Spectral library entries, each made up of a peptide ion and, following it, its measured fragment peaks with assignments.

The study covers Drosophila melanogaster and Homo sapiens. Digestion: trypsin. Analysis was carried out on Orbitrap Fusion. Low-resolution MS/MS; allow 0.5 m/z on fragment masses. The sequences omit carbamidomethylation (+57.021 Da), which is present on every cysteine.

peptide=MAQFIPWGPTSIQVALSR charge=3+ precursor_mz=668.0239
1. m/z 120.08: 18 = immonium F
2. m/z 129.98: 22
3. m/z 147.08: 18
4. m/z 159.06: 20 = immonium W
5. m/z 175.10: 27 = y1
6. m/z 199.07: 16
7. m/z 256.05: 32
8. m/z 261.14: 17
9. m/z 262.14: 26 = y2
10. m/z 284.10: 38
11. m/z 331.08: 48 = b3
12. m/z 341.06: 25
13. m/z 347.10: 20
14. m/z 375.13: 26 = y3
15. m/z 446.16: 53 = y4
16. m/z 450.14: 24 = a4
17. m/z 478.07: 54 = b4
18. m/z 478.91: 22 = b4 isotope
19. m/z 536.30: 27 = y10(2+)
20. m/z 545.24: 59 = y5
21. m/z 546.19: 22 = y5 isotope
22. m/z 591.14: 31 = b5
23. m/z 656.34: 72 = b12-H2O(2+)
24. m/z 657.07: 19
25. m/z 673.24: 100 = y6
26. m/z 674.26: 37 = y6 isotope
27. m/z 697.45: 28 = y13-H2O(2+)
28. m/z 706.41: 93 = y13(2+)
29. m/z 707.37: 16
30. m/z 712.91: 40
31. m/z 770.02: 23 = b14-H2O(2+)
32. m/z 786.40: 29 = y7
33. m/z 843.45: 59
34. m/z 873.32: 47 = y8
35. m/z 874.34: 25
36. m/z 936.48: 22 = y17(2+)
37. m/z 974.41: 19 = y9
38. m/z 1071.44: 32 = y10
39. m/z 1128.44: 61 = y11
40. m/z 1129.43: 40
ID confidence: firm, 99%

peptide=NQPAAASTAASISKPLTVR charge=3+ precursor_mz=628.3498
1. m/z 129.07: 27
2. m/z 130.08: 10
3. m/z 132.05: 40
4. m/z 136.04: 11
5. m/z 141.08: 9
6. m/z 147.04: 11
7. m/z 169.05: 12
8. m/z 173.07: 9
9. m/z 175.00: 12 = y1
10. m/z 209.01: 13
11. m/z 226.08: 34
12. m/z 240.06: 15
13. m/z 243.08: 38 = b2
14. m/z 311.12: 17
15. m/z 518.43: 15
16. m/z 519.26: 10
17. m/z 547.64: 25 = y17(3+)
18. m/z 571.38: 9
19. m/z 585.21: 28 = y5
20. m/z 586.24: 9 = y5 isotope
21. m/z 616.53: 14
22. m/z 619.38: 11
23. m/z 622.28: 13
24. m/z 665.70: 14 = y13(2+)
25. m/z 701.40: 18 = y14(2+)
26. m/z 713.32: 10 = y6
27. m/z 736.92: 27 = y15(2+)
28. m/z 772.33: 12 = y16(2+)
29. m/z 800.37: 24 = y7
30. m/z 801.29: 8 = y7 isotope
31. m/z 820.97: 100 = y17(2+)
32. m/z 821.89: 19
33. m/z 913.40: 9 = y8
34. m/z 926.29: 17
35. m/z 927.22: 9
36. m/z 1000.47: 21 = y9
37. m/z 1001.39: 8 = y9 isotope
38. m/z 1071.49: 22 = y10
39. m/z 1141.34: 9
40. m/z 1142.47: 16 = y11
ID confidence: firm, 99%

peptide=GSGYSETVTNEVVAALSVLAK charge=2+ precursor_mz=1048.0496
1. m/z 136.03: 70 = immonium Y
2. m/z 218.15: 44 = y2
3. m/z 331.19: 100 = y3
4. m/z 337.15: 46
5. m/z 365.04: 36 = b4
6. m/z 371.23: 34
7. m/z 382.16: 31
8. m/z 424.01: 35
9. m/z 430.20: 38 = y4
10. m/z 442.15: 32
11. m/z 484.07: 31
12. m/z 517.26: 98 = y5
13. m/z 563.17: 41 = b6-H2O
14. m/z 581.05: 31 = b6
15. m/z 630.33: 51 = y6
16. m/z 631.50: 30
17. m/z 654.06: 29 = a7
18. m/z 664.11: 59 = b7-H2O
19. m/z 697.33: 30
20. m/z 701.33: 63 = y7
21. m/z 702.36: 46
22. m/z 745.21: 30
23. m/z 763.25: 74 = b8-H2O
24. m/z 764.18: 32 = b8-H2O isotope
25. m/z 772.39: 95 = y8
26. m/z 773.38: 53 = y8 isotope
27. m/z 781.35: 30 = b8
28. m/z 871.40: 76 = y9
29. m/z 872.52: 81
30. m/z 879.99: 38
31. m/z 880.98: 33
32. m/z 970.54: 90 = y10
33. m/z 971.57: 41 = y10 isotope
34. m/z 972.43: 32
35. m/z 1039.16: 55 = prec-H2O(2+)
36. m/z 1040.16: 33
37. m/z 1099.49: 57 = y11
38. m/z 1100.45: 55
39. m/z 1314.53: 56 = y13
40. m/z 1315.61: 51 = y13 isotope
ID confidence: firm, 99%